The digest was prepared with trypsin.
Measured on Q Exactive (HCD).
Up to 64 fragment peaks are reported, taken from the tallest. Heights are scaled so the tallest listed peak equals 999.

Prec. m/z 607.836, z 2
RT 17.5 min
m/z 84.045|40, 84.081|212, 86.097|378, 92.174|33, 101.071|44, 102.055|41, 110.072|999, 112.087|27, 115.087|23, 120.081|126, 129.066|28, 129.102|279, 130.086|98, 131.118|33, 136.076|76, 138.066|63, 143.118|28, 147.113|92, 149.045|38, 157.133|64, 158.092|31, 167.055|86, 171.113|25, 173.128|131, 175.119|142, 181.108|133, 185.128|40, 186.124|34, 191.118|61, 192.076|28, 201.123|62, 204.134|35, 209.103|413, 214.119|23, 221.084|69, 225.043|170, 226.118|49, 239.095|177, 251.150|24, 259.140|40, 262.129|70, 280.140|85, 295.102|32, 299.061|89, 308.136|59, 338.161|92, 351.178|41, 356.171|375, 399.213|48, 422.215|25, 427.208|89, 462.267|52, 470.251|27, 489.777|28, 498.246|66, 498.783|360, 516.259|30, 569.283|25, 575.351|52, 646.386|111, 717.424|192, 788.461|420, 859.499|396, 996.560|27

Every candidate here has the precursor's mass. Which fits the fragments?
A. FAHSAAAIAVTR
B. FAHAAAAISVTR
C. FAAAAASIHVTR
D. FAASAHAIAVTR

Select B (FAHAAAAISVTR).

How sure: 99%
Assignments: H immonium 110.072, y8 788.461, int(AH) 209.103, y9 859.499, L/I immonium 86.097, b3 356.171, y10^2 498.783, y7 717.424, y1 175.119, int(AH-CO) 181.108, int(IS-CO) 173.128, F immonium 120.081, y6 646.386, b3-H2O 338.161, b4 427.208, int(AHA) 280.140, b5 498.246, int(AI-CO) 157.133, int(IS) 201.123, a2 191.118, y5 575.351, y4 462.267, a4 399.213, int(AHAA) 351.178, int(AI) 185.128, y2-NH3 259.140, y1-NH3 158.092, y10-H2O^2 489.777, R-NH3 immonium 112.087, b10^2 470.251, y10 996.560, b6 569.283, int(AAA) 214.119